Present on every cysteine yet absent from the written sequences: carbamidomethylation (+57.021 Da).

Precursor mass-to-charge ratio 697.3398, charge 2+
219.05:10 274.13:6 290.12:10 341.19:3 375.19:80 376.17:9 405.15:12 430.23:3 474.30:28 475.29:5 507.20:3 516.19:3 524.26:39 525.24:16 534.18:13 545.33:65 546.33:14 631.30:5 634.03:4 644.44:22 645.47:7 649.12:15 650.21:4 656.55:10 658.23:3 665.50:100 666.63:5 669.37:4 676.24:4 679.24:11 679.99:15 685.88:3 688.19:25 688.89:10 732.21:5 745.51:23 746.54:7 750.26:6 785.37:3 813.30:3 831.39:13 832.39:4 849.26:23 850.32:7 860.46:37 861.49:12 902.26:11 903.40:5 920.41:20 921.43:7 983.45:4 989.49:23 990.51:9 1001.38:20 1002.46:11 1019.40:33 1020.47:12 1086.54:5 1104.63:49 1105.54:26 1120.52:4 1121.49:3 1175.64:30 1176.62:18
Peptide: M[Oxidation]AADEDTVAVTVR (prob. 99%)
Molecular formula: C56H96N16O23S; Monoisotopic mass: 1392.6555 Da; Error: +6.8 ppm; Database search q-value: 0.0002; Protein match: Sensor histidine kinase MtrB (mtrB, P9WGK9); Neutral mass: 1392.665 Da; Stretches of unproven order: M1-A2, V12-R13
Annotation:
219.05 → b2
274.13 → y2
290.12 → b3
375.19 → y3
376.17 → y3 iso1
405.15 → b4
474.30 → y4
475.29 → y4 iso1
516.19 → b5-H2O
534.18 → b5
545.33 → y5
546.33 → y5 iso1
631.30 → b6-H2O
644.44 → y6
645.47 → y6 iso1
649.12 → b6
650.21 → b6 iso1
688.19 → precursor-H2O²⁺
732.21 → b7-H2O
745.51 → y7
746.54 → y7 iso1
750.26 → b7
831.39 → b8-H2O
832.39 → b8-H2O iso1
849.26 → b8
850.32 → b8 iso1
860.46 → y8
861.49 → y8 iso1
902.26 → b9-H2O
903.40 → b9-H2O iso1
920.41 → b9
921.43 → b9 iso1
989.49 → y9
990.51 → y9 iso1
1001.38 → b10-H2O
1002.46 → b10-H2O iso1
1019.40 → b10
1020.47 → b10 iso1
1086.54 → y10-H2O
1104.63 → y10
1105.54 → y10 iso1
1120.52 → b11
1121.49 → b11 iso1
1175.64 → y11
1176.62 → y11 iso1

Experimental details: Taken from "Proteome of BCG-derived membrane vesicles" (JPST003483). Sample source (organism): Mycobacterium tuberculosis variant bovis BCG. Experimental condition: strain: BCG; material: membrane vesicles; extract: SDS-PAGE in-gel tryptic digest. Digestion of the proteins employed trypsin. Acquisition instrument: LTQ Orbitrap Velos Pro. Fragment masses are of low resolution, good to about 0.5 m/z.